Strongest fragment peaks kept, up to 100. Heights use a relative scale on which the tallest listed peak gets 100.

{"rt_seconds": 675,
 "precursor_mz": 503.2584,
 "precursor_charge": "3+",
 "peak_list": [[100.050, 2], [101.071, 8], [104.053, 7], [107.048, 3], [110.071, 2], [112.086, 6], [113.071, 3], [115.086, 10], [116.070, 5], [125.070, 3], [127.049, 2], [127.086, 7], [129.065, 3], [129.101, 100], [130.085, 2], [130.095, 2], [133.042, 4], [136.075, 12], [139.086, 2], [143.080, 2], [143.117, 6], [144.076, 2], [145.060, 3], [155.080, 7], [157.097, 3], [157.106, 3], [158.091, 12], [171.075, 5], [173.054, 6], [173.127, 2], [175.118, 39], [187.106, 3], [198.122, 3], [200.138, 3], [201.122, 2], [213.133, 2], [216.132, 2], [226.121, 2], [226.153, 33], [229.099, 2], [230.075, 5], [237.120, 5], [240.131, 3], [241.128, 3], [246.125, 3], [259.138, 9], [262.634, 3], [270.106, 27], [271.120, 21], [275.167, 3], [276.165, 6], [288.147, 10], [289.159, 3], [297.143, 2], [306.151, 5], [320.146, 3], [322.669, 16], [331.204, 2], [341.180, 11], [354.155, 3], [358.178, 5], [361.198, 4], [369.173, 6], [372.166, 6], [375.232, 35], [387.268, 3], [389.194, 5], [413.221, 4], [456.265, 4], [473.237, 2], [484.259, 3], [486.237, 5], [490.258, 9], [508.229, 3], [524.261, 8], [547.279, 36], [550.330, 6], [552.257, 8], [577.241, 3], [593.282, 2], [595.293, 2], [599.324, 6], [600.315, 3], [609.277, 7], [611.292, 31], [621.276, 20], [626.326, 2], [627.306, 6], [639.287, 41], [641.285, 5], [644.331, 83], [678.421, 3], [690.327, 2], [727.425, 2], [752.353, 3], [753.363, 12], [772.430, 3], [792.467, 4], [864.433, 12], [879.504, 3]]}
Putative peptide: MRTYSPKPGDVTR (high, 99%)
Mods: none | Molecular formula: C64H106N20O20S | Monoisotopic mass: 1506.7613 Da | Share of listed intensity explained: 63% | Bond coverage: 11 of 12 | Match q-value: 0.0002 | Protein match: Large ribosomal subunit protein uL13 (rplM, Q53874) | Residues: 1-13 | Order not fixed by the main ion series: M1-R2
Peaks accounted for: 104.053: imm. M; 112.086: imm. R-NH3; 127.086: int. PG-CO; 136.075: imm. Y; 145.060: int. GD-CO; 155.080: int. PG; 157.106: y1-H2O; 158.091: y1-NH3; 173.054: int. GD; 173.127: int. VT-CO; 175.118: y1; 201.122: int. VT; 226.153: int. PK; 237.120: y4-NH3(2+); 259.138: y2-NH3; 270.106: int. PGD; 271.120: b2-NH3; 276.165: y2; 288.147: b2; 320.146: b5(2+); 322.669: y6(2+); 361.198: a3; 369.173: int. PGDV; 372.166: b3-NH3; 375.232: y3; 389.194: b3; 490.258: y4; 524.261: a4; 547.279: y5; 552.257: b4; 611.292: a5; 621.276: b5-H2O; 626.326: y6-H2O; 627.306: y6-NH3; 639.287: b5; 644.331: y6; 772.430: y7; 864.433: b7

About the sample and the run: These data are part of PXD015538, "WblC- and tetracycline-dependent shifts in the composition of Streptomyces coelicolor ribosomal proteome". The analysed material came from Streptomyces coelicolor A3(2). Conditions of this sample: strain: A3(2); material: 70S ribosome fraction; genotype: wild type; treatment: untreated. Enzymatic digestion was performed using trypsin. Fragmentation by HCD; spectra measured on Q Exactive.